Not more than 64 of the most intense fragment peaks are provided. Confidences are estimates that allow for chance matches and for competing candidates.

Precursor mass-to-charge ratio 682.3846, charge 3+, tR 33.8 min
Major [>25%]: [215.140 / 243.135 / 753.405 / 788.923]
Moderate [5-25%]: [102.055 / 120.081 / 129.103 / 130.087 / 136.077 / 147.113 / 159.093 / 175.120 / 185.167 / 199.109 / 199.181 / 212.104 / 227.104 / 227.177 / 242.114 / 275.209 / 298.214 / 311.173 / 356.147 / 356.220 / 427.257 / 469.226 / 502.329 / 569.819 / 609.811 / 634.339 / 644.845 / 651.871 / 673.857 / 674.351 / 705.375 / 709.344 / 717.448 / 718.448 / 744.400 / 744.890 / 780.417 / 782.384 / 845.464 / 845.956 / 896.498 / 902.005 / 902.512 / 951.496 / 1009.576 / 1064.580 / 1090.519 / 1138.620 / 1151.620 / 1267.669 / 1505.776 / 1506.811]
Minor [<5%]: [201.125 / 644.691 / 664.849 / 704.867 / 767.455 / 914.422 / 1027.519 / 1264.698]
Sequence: IEIIAPGSLSLNKYEIER
P(correct): 99%
Other possibilities: nothing close
Monoisotopic mass: 2044.1205 Da | Error: +5.6 ppm | Explained intensity: 60% | Bonds covered: 11 of 17 | Stretches of unproven order: P6-S8, N12-K13, Y14-E17
Peaks accounted for: E immonium (102.055), Y immonium (136.077), y1 (175.120), int(II-CO) (199.181), int(SL) (201.125), a2 (215.140), int(II) (227.177), int(PGS) (242.114), b2 (243.135), int(IIA) (298.214), b3 (356.220), int(EIIA) (427.257), y17(3+) (644.691), y5 (709.344), y13-H2O(2+) (744.400), y13-NH3(2+) (744.890), y13(2+) (753.405), y14-NH3(2+) (780.417), y14(2+) (788.923), y15(2+) (845.464), y16(2+) (902.005), y16(2+)+i (902.512), y7 (951.496), y8 (1064.580), y9 (1151.620), y10 (1264.698)

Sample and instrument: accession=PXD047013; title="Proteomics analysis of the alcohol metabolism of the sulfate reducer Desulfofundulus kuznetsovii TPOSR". The sample was prepared from Desulfofundulus sp. TPOSR. Sample details: strain: TPOSR (DSM 110707); genome: GCF_011393055.1; material: cells; treatment: lactate (20 mM) as electron donor; time: mid-exponential phase. Cleavage enzyme: trypsin. The fragmentation method was HCD, and the measurements were made on Orbitrap Exploris 480.